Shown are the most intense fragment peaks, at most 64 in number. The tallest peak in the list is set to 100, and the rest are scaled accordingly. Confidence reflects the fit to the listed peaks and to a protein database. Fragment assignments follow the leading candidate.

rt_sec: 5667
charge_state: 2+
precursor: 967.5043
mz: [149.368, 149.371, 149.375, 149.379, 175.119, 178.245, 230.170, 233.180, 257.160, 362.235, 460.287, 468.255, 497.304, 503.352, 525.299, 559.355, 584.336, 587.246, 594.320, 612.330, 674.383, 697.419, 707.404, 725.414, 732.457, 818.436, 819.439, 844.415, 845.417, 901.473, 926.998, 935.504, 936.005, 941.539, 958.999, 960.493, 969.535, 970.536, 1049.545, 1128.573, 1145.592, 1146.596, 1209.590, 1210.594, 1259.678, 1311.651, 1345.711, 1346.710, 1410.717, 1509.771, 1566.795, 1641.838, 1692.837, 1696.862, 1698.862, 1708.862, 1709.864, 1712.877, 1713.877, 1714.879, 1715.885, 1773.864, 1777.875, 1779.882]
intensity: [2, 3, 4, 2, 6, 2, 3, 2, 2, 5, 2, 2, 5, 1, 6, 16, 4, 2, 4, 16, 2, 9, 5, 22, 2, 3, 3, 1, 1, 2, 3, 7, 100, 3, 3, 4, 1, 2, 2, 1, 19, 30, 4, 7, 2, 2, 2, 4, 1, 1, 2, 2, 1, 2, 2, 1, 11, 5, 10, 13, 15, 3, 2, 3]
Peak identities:
  175.12 y1
  460.29 y4
  559.36 y5
  674.38 y6
  818.44 y8
  1209.59 y11
  362.24 b1
  525.30 b2
  612.33 b3
  725.41 b4
  969.54 b6
  257.16 y2-NH3
  901.47 y9-CH4SO
  1145.59 y11-CH4SO
  1345.71 y13-CH4SO
  594.32 b3-H2O
  707.40 b4-H2O
  1311.65 b10-CH4SO
  1410.72 b11-CH4SO
  497.30 a2
  584.34 a3
  697.42 a4
  941.54 a6
  935.50 precursor-CH4SO^2
  959.00 precursor-NH3^2
  819.44 y8 M+1
  970.54 b6 M+1
Sequences that fit:
- [+304.2071]-GYSIPFM[+15.9949]GSDVSVVR (confidence 99%)
PTMs: a TMTpro tag on the N-terminus and oxidation on M7
Chemical formula: C80[13C]7H137N19[15N]2O26S
Precursor error: +0.0 ppm
Backbone bonds with an ion: 10 of 14
Source protein: Saccharopine dehydrogenase-like oxidoreductase (SCCPDH, Q8NBX0)
Protein positions: 243-257
Taxon: Homo sapiens
Neutral mass: 1932.994 Da
Order taken from the database: P5-F6, G8-S9, S12-V14

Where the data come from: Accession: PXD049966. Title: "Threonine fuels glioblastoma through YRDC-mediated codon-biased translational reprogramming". Sample from Homo sapiens. Conditions of this sample: strain: GSC456; material: glioblastoma stem cells; health: glioblastoma; fraction: 04. The sample was digested using trypsin. For these measurements the instrument was Orbitrap Fusion Lumos and fragmentation was done by HCD.